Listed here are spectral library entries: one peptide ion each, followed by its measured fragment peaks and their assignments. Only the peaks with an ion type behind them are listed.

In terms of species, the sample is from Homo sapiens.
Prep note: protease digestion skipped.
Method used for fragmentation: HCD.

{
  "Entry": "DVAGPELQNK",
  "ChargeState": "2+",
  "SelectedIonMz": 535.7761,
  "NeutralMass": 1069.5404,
  "msms": [[129.102, 23, "y1-H2O"], [130.086, 6, "y1-NH3"], [147.113, 8, "y1"], [187.108, 100, "a2"], [215.102, 46, "b2"], [226.118, 5, "int(AGP)"], [261.156, 11, "y2"], [284.123, 5, "int(GPE)"], [286.140, 10, "b3"], [364.700, 39, "y6++"], [389.214, 8, "y3"], [393.209, 6, "y7++"], [468.249, 5, "int(PELQ)"], [502.298, 13, "y4"], [631.345, 10, "y5"], [728.396, 26, "y6"], [785.416, 45, "y7"], [856.453, 58, "y8"]]
}
Match probability: 99%

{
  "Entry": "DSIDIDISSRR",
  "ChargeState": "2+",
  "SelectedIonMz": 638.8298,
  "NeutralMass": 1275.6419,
  "msms": [[173.128, 6, "int(SI-CO)"], [175.071, 5, "a2"], [175.119, 28, "y1"], [201.123, 6, "int(SI)"], [203.066, 7, "b2"], [229.117, 7, "int(ID)"], [298.140, 16, "b3-H2O"], [300.679, 3, "y5-H2O++"], [309.688, 67, "y5++"], [316.150, 11, "b3"], [344.147, 4, "int(DID)"], [367.200, 6, "y6++"], [401.222, 3, "y3-NH3"], [413.165, 6, "b4-H2O"], [423.744, 91, "y7++"], [431.178, 28, "b4"], [481.257, 10, "y8++"], [488.256, 11, "y4-NH3"], [505.281, 6, "y4"], [526.249, 4, "b5-H2O"], [529.280, 3, "y9-NH3++"], [537.798, 10, "y9++"], [544.259, 5, "b5"], [581.315, 100, "y10++"], [601.337, 9, "y5-NH3"], [618.368, 20, "y5"], [629.823, 33, "precursor-H2O++"], [630.318, 37, "precursor-NH3++"], [659.287, 8, "b6"], [716.368, 25, "y6-NH3"], [733.398, 12, "y6"], [829.450, 9, "y7-NH3"], [846.476, 6, "y7"], [944.481, 34, "y8-NH3"], [961.502, 14, "y8"], [1057.558, 5, "y9-NH3"], [1074.537, 3, "a10"], [1102.539, 8, "b10"]]
}
Match probability: 99%

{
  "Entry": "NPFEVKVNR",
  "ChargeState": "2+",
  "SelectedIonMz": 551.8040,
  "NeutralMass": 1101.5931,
  "msms": [[102.055, 6, "immonium E"], [112.088, 6, "immonium R-NH3"], [120.081, 73, "immonium F"], [158.094, 6, "y1-NH3"], [175.119, 16, "y1"], [184.108, 16, "a2"], [195.076, 19, "b2-NH3"], [212.104, 8, "b2"], [217.133, 32, "int(PF-CO)"], [228.172, 5, "int(VK)"], [245.128, 19, "int(PF)"], [249.125, 7, "int(FE-CO)"], [272.134, 10, "y2-NH3"], [277.117, 12, "int(FE)"], [289.161, 12, "y2"], [341.162, 6, "b3-H2O"], [342.144, 20, "b3-NH3"], [359.171, 11, "b3"], [363.719, 10, "y6-H2O++"], [371.206, 3, "y3-NH3"], [372.727, 3, "y6++"], [374.171, 20, "int(PFE)"], [388.230, 34, "y3"], [446.258, 13, "y7++"], [473.242, 5, "int(PFEV)"], [488.217, 6, "b4"], [494.781, 36, "y8++"], [499.304, 9, "y4-NH3"], [516.326, 53, "y4"], [543.296, 5, "precursor-NH3++"], [598.373, 5, "y5-NH3"], [615.394, 79, "y5"], [726.426, 11, "y6-H2O"], [744.436, 100, "y6"], [874.479, 6, "y7-NH3"], [891.505, 69, "y7"], [988.563, 10, "y8"]]
}
Match probability: 99%

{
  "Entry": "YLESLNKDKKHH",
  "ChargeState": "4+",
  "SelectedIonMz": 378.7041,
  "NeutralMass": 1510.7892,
  "msms": [[102.055, 10, "immonium E"], [110.071, 25, "immonium H"], [136.076, 100, "immonium Y"], [156.077, 37, "y1"], [249.159, 13, "a2"], [275.127, 9, "y2-H2O"], [275.168, 7, "y4++"], [277.157, 4, "b2"], [293.137, 9, "y2"], [340.533, 29, "y8+++"], [453.750, 5, "y7++"], [549.329, 7, "y4"], [553.804, 5, "y9++"], [664.357, 7, "y5"], [906.493, 4, "y7"]]
}
Match probability: 99%